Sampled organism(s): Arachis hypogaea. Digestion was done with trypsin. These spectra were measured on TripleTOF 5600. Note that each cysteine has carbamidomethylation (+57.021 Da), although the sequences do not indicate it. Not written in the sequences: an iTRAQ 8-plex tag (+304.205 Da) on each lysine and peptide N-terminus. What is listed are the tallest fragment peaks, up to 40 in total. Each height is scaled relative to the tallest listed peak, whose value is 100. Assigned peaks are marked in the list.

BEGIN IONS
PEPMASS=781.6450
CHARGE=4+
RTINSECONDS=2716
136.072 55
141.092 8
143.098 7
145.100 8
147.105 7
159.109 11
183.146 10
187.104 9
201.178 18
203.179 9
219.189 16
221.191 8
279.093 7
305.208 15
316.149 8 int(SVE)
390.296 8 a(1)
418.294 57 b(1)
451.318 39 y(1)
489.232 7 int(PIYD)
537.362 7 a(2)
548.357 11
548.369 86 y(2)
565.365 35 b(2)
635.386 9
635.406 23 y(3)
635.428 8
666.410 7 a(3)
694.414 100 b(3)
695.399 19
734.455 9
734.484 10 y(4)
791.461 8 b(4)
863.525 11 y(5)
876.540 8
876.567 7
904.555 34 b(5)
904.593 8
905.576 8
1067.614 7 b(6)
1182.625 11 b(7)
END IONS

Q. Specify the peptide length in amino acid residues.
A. Residue count: 23.

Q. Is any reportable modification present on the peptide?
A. No reportable modification.

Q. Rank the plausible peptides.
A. LFEPIYDQTDGGDGYVSVEVSPK
Est. probability: 0.99
Close rivals: none found

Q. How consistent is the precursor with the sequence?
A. Calculated m/z: 781.6550; error: -12.8 ppm.